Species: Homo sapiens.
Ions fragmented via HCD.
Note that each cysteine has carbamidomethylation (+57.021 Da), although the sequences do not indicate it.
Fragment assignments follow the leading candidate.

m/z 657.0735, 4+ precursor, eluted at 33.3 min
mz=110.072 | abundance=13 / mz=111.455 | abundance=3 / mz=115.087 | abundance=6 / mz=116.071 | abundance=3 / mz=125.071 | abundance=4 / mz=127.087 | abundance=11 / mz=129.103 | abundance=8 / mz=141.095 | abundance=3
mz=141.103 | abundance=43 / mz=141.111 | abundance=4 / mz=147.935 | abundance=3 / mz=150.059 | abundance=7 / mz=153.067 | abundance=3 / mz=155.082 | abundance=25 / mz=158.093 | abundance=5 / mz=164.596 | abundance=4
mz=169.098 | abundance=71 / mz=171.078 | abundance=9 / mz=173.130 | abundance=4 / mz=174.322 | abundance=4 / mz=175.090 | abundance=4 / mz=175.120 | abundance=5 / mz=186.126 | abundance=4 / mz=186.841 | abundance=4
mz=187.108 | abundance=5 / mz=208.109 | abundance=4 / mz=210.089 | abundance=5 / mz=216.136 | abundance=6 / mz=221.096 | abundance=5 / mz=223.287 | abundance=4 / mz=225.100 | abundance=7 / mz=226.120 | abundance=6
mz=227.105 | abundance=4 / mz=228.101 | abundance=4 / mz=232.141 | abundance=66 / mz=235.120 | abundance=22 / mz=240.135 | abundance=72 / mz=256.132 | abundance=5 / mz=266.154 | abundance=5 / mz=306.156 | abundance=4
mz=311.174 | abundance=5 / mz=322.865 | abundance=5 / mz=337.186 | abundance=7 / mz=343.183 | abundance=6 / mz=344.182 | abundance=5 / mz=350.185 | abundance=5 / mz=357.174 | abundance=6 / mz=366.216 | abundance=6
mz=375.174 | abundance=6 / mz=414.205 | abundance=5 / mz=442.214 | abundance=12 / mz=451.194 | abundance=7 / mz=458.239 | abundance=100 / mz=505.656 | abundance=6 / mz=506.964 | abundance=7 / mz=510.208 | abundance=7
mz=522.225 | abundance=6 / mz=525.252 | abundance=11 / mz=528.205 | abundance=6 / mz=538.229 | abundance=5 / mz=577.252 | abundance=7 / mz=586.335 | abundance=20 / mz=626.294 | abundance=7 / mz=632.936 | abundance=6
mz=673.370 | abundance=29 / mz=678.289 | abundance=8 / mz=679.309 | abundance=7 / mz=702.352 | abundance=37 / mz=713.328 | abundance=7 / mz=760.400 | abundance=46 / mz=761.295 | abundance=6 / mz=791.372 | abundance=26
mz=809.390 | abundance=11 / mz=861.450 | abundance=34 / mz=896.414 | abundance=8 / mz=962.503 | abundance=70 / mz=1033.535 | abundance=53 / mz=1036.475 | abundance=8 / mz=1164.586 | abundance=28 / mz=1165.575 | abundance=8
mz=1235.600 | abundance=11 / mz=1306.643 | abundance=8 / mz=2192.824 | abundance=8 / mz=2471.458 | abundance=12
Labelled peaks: 175.120 is y1 +R | 232.141 is y2 +G | 458.239 is y4 +PE | 586.335 is y5 +K | 673.370 is y6 +S | 337.186 is y6^2 | 760.400 is y7 +S | 861.450 is y8 +T | 962.503 is y9 +T | 1033.535 is y10 +A | 1164.586 is y11 +M | 1235.600 is y12 +A | 1306.643 is y13 +A | 702.352 is y14^2 +P | 169.098 is b2 +AP | 306.156 is b3 +H | 522.225 is b5 +SE | 809.390 is b8 +SSL | 896.414 is b9 +S | 158.093 is y1-17 | 375.174 is b4-18 | 678.289 is b7-18 | 791.372 is b8-18 | 1036.475 is b11-18 | 141.103 is a2 | 127.087 is int. GP-28 | 155.082 is int. GP | 216.136 is int. SK | 225.100 is int. HS | 226.120 is int. GPA | 227.105 is int. PE | 235.120 is int. PH | 240.135 is int. APA | 256.132 is int. TGP | 311.174 is int. APAA | 442.214 is int. PAAMA | 451.194 is int. PHSE | 538.229 is int. PHSES | 110.072 is H immonium
Hits:
1. APHSESSLSTGPAPAAMATTSSKPEGR 99%
Elemental formula: C108H177N33O41S | Bond coverage: 18 of 26 | From protein: Transmembrane protein 108 (TMEM108, Q6UXF1) | Taxon: Homo sapiens | Observed mass: 2624.265 Da